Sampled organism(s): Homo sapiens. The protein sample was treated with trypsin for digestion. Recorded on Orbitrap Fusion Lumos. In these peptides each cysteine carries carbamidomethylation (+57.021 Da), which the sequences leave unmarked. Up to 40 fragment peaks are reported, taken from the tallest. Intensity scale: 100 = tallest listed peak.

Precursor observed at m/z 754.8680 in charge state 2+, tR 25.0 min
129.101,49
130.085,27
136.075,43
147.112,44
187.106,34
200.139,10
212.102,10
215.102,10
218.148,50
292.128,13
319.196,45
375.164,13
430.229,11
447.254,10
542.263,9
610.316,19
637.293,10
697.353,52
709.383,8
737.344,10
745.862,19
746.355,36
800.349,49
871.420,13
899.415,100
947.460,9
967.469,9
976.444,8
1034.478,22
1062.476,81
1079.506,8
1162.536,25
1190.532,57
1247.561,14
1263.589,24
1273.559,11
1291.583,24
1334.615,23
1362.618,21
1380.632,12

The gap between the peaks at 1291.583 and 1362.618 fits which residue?
The two peaks differ by 71.035; this matches alanine (A), residue mass 71.037.

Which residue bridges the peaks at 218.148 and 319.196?
The distance between the peaks is 101.048, which fits the residue mass of threonine (T), 101.048.

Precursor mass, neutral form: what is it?
Subtract 1.00728 from the m/z and multiply the result by 2: 1507.721 Da.

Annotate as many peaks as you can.
ion	m/z
y1-18	129.101
y1-17	130.085
imm Y	136.075
y1	147.112
a2	187.106
y2-18	200.139
b2	215.102
y2	218.148
internal YQ	292.128
y3	319.196
y4-17	430.229
y4	447.254
b5	542.263
y5	610.316
b11-18^2	637.293
y12^2	697.353
y6	709.383
precursor-18^2	745.862
precursor-17^2	746.355
b7	800.349
a8	871.420
b8	899.415
y8	967.469
a9	1034.478
b9	1062.476
a10	1162.536
b10	1190.532
a11	1263.589
b11	1291.583
b12	1362.618

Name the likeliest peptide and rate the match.
DVGNREEVYQTAK
ID confidence: very high, 99%